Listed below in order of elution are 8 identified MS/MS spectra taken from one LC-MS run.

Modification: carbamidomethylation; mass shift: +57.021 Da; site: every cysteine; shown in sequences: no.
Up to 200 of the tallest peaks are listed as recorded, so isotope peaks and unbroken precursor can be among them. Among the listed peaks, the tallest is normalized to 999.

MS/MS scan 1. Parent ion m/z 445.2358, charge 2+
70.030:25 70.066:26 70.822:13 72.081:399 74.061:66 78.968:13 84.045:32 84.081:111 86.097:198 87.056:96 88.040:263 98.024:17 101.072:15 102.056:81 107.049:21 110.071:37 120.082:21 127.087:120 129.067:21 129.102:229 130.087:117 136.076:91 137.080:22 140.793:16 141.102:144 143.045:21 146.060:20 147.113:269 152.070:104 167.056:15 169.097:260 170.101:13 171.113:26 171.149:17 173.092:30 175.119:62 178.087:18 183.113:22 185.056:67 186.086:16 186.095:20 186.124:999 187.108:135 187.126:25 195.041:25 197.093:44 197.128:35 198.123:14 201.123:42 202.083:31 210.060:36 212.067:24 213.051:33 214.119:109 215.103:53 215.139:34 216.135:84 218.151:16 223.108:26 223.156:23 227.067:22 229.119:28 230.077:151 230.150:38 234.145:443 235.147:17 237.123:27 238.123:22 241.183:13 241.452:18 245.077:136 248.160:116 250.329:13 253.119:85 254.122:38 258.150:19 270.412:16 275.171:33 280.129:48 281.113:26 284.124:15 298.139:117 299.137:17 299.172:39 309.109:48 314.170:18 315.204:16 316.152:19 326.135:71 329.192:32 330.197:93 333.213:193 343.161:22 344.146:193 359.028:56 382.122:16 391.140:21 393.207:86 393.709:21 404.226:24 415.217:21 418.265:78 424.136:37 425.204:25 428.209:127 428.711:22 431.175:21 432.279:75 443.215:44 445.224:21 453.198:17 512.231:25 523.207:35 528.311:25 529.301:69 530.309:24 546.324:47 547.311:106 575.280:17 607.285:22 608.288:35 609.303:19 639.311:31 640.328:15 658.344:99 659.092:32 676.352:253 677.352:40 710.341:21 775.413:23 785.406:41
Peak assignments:
- y1 +K, 147.113
- y2 +S, 234.145
- y3 +V, 333.213
- y4 +V, 432.279
- y5 +D, 547.311
- y6 +E, 676.352
- y7 +V, 775.413
- b2 +NV, 214.119
- b3 +E, 343.161
- y1-H2O, 129.102
- y1-NH3, 130.087
- y2-H2O, 216.135
- y3-H2O, 315.204
- y5-H2O, 529.301
- y6-H2O, 658.344
- b2-NH3, 197.093
- b3-NH3, 326.135
- a1, 87.056
- a2, 186.124
- internal VS-H2O, 169.097
- internal VS, 187.108
- internal VE-CO, 201.123
- internal DV, 215.103
- internal ED-H2O, 227.067
- internal VE, 229.119
- internal ED, 245.077
- internal DVV, 314.170
- internal VED, 344.146
- internal VEDV, 443.215
- Imm-V, 72.081
- Imm-E-H2O, 84.045
- Imm-K-NH3, 84.081
- Imm-D, 88.040
- Imm-E, 102.056
- internal VS-H2O isotope, 170.101
- a2 isotope, 187.126
- y2 isotope, 235.147
- y5-H2O isotope, 530.309
- y6 isotope, 677.352
Assignment: NVEDVVSK
Confidence: 0.99
Next best: none

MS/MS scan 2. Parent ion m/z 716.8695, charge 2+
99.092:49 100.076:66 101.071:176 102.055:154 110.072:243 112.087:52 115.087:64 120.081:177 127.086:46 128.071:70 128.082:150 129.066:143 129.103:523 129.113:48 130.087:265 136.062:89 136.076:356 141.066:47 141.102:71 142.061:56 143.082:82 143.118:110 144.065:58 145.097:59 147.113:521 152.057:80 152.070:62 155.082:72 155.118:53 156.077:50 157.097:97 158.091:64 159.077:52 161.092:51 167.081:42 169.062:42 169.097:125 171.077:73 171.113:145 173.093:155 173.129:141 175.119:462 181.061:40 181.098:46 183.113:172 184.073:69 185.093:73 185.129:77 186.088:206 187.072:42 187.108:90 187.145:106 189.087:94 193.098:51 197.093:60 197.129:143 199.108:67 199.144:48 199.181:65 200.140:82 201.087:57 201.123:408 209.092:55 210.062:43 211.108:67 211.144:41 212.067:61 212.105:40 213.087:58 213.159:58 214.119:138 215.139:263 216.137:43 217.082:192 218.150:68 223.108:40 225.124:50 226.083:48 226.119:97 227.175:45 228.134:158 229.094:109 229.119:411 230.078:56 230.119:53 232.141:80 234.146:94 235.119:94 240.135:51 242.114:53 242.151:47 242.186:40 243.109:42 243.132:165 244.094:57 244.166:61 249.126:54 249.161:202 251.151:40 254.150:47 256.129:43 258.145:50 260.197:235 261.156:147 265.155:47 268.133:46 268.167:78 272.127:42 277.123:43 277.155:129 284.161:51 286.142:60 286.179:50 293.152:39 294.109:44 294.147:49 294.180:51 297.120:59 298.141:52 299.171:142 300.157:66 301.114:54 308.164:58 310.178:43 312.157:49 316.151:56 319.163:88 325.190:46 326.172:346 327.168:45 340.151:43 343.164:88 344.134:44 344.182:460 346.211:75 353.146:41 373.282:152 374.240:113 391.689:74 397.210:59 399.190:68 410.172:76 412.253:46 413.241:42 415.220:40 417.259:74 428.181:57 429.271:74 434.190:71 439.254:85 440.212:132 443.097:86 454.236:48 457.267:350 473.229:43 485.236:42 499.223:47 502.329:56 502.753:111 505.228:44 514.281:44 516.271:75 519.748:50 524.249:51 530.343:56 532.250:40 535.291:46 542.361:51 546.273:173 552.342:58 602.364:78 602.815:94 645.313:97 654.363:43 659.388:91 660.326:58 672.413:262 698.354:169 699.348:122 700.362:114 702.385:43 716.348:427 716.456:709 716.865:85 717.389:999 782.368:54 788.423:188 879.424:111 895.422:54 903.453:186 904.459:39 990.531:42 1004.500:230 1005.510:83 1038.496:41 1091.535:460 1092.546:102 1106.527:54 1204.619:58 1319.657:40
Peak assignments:
- y1 +R, 175.119
- y3 +NK, 417.259
- y4 +I, 530.343
- y5 +E, 659.388
- y6 +E, 788.423
- y7 +D, 903.453
- y8 +T, 1004.500
- y8++, 502.753
- y9 +S, 1091.535
- y9++, 546.273
- y10 +I, 1204.619
- y10++, 602.815
- y11 +D, 1319.657
- y11++, 660.326
- b2 +LD, 229.119
- b6, 645.313
- y1-NH3, 158.091
- b2-H2O, 211.108
- a2, 201.123
- prec++, 716.865
- internal DIS-H2O, 298.141
- internal DIS, 316.151
- Imm-E, 102.055
- Imm-R-NH3, 112.087
- Imm-R, 129.113
- y7 isotope, 904.459
- y8 isotope, 1005.510
- y9 isotope, 1092.546
Assignment: LDISTDEEINKR
Confidence: 0.99
Next best: none

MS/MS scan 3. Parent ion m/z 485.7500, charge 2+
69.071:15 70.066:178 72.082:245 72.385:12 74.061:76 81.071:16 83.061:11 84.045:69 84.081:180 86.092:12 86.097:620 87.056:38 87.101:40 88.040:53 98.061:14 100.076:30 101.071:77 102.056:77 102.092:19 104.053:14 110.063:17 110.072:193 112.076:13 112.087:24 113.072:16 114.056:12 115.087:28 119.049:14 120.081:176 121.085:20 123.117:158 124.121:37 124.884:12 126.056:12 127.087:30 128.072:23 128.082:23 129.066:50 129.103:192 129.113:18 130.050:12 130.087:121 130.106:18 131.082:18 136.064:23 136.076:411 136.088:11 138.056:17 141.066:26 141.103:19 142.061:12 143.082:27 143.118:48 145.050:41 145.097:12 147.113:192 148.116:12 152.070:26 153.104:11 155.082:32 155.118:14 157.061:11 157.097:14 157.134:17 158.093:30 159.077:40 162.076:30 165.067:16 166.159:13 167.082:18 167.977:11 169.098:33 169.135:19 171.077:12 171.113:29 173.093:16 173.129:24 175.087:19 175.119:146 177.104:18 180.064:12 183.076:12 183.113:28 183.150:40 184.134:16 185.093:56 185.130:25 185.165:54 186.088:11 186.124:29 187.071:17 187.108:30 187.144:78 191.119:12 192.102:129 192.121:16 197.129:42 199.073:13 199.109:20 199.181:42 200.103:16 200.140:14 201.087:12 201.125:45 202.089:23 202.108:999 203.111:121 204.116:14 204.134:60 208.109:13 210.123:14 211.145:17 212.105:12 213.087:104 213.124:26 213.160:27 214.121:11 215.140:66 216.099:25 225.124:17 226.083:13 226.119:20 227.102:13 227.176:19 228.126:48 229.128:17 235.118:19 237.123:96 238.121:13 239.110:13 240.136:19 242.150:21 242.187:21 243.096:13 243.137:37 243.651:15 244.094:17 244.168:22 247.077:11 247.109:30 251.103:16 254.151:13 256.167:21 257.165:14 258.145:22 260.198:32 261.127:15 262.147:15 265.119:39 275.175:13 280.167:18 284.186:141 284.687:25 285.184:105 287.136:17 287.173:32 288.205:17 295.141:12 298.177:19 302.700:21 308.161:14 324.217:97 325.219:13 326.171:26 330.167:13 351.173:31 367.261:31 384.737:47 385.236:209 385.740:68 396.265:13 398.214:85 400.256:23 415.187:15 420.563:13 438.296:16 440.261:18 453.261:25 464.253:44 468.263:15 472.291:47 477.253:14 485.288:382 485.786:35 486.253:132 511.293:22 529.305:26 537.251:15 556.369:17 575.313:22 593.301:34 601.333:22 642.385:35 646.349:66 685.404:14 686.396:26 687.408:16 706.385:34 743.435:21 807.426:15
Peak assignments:
- y1 +K, 147.113
- y2 +G, 204.134
- y3 +M[Oxidation], 351.173
- y4 +L, 464.253
- y5 +E, 593.301
- y6 +I, 706.385
- y7 +T, 807.426
- b2 +YT, 265.119
- y1-H2O, 129.103
- y1-NH3, 130.087
- y2-H2O, 186.124
- y2-NH3, 187.108
- y3-CH4SO, 287.173
- y4-CH4SO, 400.256
- y6-CH4SO, 642.385
- y7-CH4SO, 743.435
- b2-H2O, 247.109
- a2, 237.123
- Imm-T, 74.061
- Imm-E-H2O, 84.045
- Imm-K-NH3, 84.081
- Imm-L/I, 86.097
- Imm-E, 102.056
- Imm-M, 104.053
- Imm-Y, 136.076
- Imm-L/I isotope, 87.101
- y1 isotope, 148.116
Assignment: YTIELM[Oxidation]GK
Confidence: 0.99
Next best: none

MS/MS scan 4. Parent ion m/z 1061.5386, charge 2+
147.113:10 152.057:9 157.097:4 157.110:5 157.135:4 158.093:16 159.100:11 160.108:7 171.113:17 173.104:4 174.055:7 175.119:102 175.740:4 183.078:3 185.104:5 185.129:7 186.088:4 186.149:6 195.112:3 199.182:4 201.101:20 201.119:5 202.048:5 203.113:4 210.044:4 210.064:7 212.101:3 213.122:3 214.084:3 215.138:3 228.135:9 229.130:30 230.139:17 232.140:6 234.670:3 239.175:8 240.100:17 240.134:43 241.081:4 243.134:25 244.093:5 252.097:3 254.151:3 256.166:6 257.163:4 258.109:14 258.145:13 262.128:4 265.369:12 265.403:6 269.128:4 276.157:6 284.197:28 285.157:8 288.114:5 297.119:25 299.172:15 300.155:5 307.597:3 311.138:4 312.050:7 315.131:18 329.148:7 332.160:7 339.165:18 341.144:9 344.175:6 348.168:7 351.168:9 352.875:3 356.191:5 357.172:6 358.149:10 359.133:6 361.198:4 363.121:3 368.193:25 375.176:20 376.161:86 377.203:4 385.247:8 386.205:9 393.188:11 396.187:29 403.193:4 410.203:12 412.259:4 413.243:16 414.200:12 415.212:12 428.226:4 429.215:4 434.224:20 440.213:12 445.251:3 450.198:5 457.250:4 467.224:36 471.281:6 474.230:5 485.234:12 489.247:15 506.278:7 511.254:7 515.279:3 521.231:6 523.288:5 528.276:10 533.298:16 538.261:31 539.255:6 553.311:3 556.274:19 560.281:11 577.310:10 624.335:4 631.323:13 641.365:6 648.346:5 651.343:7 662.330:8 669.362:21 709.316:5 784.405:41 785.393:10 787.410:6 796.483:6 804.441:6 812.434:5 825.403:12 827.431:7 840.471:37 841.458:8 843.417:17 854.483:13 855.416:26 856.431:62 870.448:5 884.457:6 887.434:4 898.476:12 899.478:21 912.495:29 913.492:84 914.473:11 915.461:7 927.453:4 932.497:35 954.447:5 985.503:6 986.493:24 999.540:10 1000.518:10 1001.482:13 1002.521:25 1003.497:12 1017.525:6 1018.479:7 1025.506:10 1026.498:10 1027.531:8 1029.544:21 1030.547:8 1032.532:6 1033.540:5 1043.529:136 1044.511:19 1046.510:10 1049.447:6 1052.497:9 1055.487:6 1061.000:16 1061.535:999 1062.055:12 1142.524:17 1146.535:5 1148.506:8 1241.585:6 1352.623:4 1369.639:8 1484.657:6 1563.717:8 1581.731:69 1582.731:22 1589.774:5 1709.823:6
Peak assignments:
- y1 +K, 147.113
- y2 +E, 276.157
- y3 +T, 377.203
- y4 +G, 434.224
- y5 +V, 533.298
- y6 +E, 662.330
- y7 +Y, 825.403
- y8 +E, 954.447
- y9 +T, 1055.487
- y10 +S, 1142.524
- y11 +V, 1241.585
- y12 +Q, 1369.639
- y13 +D, 1484.657
- y14 +P, 1581.731
- y15 +K, 1709.823
- y15++, 855.416
- b2 +GL, 171.113
- b3 +L, 284.197
- b4 +E, 413.243
- b14, 1589.774
- y2-H2O, 258.145
- y5-H2O, 515.279
- y12-NH3, 1352.623
- y14-H2O, 1563.717
- a4, 385.247
- prec++, 1061.535
- y14 isotope, 1582.731
Assignment: GLLEKPDQVSTEYEVGTEK
Confidence: 0.90
Next best: none

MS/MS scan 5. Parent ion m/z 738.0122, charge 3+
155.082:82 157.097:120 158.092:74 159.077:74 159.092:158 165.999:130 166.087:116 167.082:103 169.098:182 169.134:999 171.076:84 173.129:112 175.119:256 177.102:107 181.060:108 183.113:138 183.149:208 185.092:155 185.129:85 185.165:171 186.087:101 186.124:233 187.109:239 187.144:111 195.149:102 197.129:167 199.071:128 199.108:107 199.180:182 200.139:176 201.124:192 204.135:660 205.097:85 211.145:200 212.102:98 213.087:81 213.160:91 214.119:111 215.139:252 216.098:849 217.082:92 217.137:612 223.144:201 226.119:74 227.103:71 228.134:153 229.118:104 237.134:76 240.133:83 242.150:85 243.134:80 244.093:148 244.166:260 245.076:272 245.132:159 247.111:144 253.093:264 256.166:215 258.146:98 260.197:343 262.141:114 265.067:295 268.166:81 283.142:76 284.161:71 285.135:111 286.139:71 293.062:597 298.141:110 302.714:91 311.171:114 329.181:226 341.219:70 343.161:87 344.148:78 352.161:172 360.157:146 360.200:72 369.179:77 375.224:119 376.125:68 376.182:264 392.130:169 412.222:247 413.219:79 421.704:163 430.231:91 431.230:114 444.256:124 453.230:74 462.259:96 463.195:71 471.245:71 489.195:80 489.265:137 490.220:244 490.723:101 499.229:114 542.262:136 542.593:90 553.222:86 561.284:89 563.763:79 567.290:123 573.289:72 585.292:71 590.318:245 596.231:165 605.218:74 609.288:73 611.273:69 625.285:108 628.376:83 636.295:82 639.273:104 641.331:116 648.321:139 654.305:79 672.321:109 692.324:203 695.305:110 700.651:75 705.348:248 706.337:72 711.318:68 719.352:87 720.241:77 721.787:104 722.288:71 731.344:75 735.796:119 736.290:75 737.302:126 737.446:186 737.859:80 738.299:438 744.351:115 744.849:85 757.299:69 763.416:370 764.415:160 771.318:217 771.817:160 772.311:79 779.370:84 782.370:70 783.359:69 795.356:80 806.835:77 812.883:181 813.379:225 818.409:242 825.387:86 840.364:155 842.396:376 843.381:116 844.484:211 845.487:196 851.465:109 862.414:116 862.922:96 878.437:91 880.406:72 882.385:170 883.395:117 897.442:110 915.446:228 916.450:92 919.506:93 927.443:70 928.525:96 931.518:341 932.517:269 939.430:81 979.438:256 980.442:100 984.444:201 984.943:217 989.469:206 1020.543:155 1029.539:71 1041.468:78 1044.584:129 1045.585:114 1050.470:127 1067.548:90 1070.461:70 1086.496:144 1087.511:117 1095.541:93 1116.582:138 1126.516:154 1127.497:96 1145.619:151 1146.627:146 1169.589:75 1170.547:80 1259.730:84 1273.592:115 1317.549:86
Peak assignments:
- y2 +GK, 204.135
- y4 +GD, 376.182
- y5 +L, 489.265
- y6 +T, 590.318
- y7 +D, 705.348
- y8 +H, 842.396
- y8++, 421.704
- y9 +F, 989.469
- y10 +H, 1126.516
- y10++, 563.763
- y11 +F, 1273.592
- y13++ +DV, 744.351
- y14++ +H, 812.883
- y15++ +V, 862.414
- y17++ +DE, 984.444
- b2 +LM, 245.132
- b3 +D, 360.157
- b4 +E, 489.195
- b7 +VHD, 840.364
- b8 +V, 939.430
- b9 +F, 1086.496
- y2-H2O, 186.124
- y2-NH3, 187.109
- y6-NH3, 573.289
- y8-NH3, 825.387
- y18-NH3++, 1041.468
- a2, 217.137
- internal LGD, 286.139
- internal LGDG, 343.161
- internal DEV, 344.148
- internal VHD, 352.161
- internal HDVF, 499.229
- y13++ isotope, 744.849
- y14++ isotope, 813.379
- y15++ isotope, 862.922
- y17++ isotope, 984.943
Assignment: LMDEVHDVFHFHDTLGDGK
Confidence: 0.99
Next best: none

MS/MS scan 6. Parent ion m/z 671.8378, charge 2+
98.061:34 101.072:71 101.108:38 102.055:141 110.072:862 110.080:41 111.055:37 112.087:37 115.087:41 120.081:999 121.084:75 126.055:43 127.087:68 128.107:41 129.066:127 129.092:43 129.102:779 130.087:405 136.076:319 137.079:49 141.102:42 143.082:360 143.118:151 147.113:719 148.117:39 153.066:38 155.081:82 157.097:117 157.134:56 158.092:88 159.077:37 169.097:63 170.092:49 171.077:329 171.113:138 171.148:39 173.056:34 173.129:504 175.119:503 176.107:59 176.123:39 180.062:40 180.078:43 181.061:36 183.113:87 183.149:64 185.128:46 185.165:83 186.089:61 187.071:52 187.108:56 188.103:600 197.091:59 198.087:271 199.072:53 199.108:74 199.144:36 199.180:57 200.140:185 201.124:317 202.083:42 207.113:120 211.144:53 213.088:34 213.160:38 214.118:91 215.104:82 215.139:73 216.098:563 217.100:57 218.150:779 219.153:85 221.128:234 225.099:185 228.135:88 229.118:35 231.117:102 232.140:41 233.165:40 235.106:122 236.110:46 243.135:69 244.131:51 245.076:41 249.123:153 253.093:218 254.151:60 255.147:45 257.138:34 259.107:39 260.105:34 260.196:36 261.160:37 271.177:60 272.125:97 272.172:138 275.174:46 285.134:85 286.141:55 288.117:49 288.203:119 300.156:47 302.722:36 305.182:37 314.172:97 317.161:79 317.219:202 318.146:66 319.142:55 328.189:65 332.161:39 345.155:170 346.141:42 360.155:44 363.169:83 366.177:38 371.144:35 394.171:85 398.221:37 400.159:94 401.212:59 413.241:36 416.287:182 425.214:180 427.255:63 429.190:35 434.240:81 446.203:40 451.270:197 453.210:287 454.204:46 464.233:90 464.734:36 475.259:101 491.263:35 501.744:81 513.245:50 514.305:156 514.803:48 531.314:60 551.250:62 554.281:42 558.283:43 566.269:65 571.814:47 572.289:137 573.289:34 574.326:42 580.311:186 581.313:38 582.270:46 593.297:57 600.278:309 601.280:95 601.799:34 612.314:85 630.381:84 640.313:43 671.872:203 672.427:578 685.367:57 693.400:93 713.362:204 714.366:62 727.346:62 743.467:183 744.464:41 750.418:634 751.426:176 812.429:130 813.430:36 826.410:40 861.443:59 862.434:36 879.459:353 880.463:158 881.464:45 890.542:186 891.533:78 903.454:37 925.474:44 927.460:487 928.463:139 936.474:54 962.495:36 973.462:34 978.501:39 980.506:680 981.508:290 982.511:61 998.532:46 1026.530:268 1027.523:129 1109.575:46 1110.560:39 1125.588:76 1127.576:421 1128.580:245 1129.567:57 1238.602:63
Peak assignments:
- y1 +R, 175.119
- y2 +L, 288.203
- y3 +Y, 451.270
- y4 +E, 580.311
- y5 +L, 693.400
- y6 +G, 750.418
- y7 +E, 879.459
- y8 +T, 980.506
- y9 +F, 1127.576
- b2 +NT, 216.098
- b3 +F, 363.169
- y1-NH3, 158.092
- y2-NH3, 271.177
- y3-NH3, 434.240
- y7-H2O, 861.443
- y7-NH3, 862.434
- y8-H2O, 962.495
- y9-H2O, 1109.575
- y9-NH3, 1110.560
- b2-H2O, 198.087
- b2-NH3, 199.072
- b3-H2O, 345.155
- b3-NH3, 346.141
- b4-H2O, 446.203
- a2, 188.103
- internal TEG, 288.117
- internal EGL, 300.156
- Imm-E, 102.055
- Imm-R-NH3, 112.087
- Imm-F, 120.081
- Imm-Y, 136.076
- Imm-F isotope, 121.084
- Imm-Y isotope, 137.079
- y1 isotope, 176.123
- b2 isotope, 217.100
- y4 isotope, 581.313
- y6 isotope, 751.426
- y7 isotope, 880.463
- y7 2nd isotope, 881.464
- y8 isotope, 981.508
- y8 2nd isotope, 982.511
- y9 isotope, 1128.580
Assignment: NTFTEGLEYLR
Confidence: 0.99
Next best: none
Probably mixed in: SLDHFIVDVVAK/2 at m/z 671.87, with y1 147.113, b2 201.124, y2 218.150, y3 317.219, y4 416.287, b4 453.210, y5 531.314, b5 600.278, y6 630.381, b6 713.362, y7 743.467, b7 812.429, y8 890.542, b8 927.460, b9 1026.530

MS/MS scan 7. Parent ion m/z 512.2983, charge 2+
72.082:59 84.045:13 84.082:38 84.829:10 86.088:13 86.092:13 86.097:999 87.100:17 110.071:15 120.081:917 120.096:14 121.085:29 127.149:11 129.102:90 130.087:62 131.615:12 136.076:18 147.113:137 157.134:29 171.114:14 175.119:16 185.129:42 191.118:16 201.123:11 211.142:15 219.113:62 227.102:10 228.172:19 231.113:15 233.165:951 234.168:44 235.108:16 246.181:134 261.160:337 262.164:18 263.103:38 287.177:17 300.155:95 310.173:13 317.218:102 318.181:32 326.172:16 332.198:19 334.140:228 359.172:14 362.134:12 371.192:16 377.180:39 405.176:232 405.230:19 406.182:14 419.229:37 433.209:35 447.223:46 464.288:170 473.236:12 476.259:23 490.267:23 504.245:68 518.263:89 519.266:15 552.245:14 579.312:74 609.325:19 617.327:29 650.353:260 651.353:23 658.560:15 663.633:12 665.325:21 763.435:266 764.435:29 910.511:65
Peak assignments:
- y1 +K, 147.113
- y2 +V, 246.181
- y3 +A, 317.218
- y4 +F, 464.288
- y5 +D, 579.312
- y6 +A, 650.353
- y7 +I, 763.435
- y8 +F, 910.511
- b2 +LF, 261.160
- y1-H2O, 129.102
- y1-NH3, 130.087
- y2-H2O, 228.172
- a2, 233.165
- internal IA-CO, 157.134
- internal AV, 171.114
- internal IA, 185.129
- internal FA-CO, 191.118
- internal FA, 219.113
- internal DF-CO, 235.108
- internal DF, 263.103
- internal IAD, 300.155
- internal FAV, 318.181
- internal FIA, 332.198
- internal ADF, 334.140
- internal ADFA, 405.176
- internal DFAV, 433.209
- internal FIAD, 447.223
- Imm-V, 72.082
- Imm-K-NH3, 84.082
- Imm-L/I, 86.097
- Imm-F, 120.081
- Imm-L/I isotope, 87.100
- Imm-F isotope, 121.085
- a2 isotope, 234.168
- b2 isotope, 262.164
- internal ADFA isotope, 406.182
- y6 isotope, 651.353
- y7 isotope, 764.435
Assignment: LFIADFAVK
Confidence: 0.99
Next best: none

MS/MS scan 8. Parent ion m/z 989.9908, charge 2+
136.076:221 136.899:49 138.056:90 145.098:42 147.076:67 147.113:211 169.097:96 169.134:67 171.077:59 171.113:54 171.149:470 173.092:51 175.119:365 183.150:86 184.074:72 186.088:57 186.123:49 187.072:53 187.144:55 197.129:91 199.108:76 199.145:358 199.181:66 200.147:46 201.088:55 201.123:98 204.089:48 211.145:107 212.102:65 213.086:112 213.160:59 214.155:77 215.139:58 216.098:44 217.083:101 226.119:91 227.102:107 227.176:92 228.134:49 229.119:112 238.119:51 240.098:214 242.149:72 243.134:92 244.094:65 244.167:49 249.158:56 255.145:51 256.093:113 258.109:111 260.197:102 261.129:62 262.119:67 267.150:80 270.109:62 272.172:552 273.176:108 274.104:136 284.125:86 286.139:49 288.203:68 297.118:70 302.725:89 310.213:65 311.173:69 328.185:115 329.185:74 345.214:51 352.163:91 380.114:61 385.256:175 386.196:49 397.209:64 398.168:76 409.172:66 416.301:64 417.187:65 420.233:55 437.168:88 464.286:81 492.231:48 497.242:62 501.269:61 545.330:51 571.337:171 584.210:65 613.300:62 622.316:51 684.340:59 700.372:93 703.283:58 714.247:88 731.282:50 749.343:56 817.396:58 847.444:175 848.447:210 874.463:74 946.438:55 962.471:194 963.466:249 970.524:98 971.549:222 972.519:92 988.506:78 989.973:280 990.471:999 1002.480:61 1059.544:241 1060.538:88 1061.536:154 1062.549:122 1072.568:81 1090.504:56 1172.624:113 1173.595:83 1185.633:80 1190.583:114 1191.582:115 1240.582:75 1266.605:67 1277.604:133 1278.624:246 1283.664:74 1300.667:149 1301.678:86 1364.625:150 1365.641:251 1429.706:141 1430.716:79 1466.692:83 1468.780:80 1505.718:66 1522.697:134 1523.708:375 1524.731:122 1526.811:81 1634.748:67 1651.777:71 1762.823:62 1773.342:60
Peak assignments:
- y1 +K, 147.113
- y3 +LR, 416.301
- y7, 874.463
- y9 +AN, 1059.544
- y10 +L, 1172.624
- b3 +GSE, 274.104
- b4 +Y, 437.168
- y11-NH3, 1283.664
- b3-H2O, 256.093
- a4, 409.172
- Imm-Y, 136.076
Assignment: GSEYLEQLANEAEELRK
Confidence: 0.90
Next best: none
Probably mixed in: VVEQGTSSEVDFEWIPR/2 at m/z 989.48, with y1 175.119, b2 199.145, y2 272.172, b3 328.185, y3 385.256, y4 571.337, y6 847.444, y7 962.471, y8 1061.536, y9 1190.583

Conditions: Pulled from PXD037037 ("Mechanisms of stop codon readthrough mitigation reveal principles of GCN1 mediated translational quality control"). The study covers Caenorhabditis elegans and Homo sapiens. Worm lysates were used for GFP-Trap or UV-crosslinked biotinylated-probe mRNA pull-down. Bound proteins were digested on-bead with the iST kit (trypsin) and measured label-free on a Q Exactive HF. For digestion, trypsin was used. Run on Q Exactive HF, fragmented with HCD.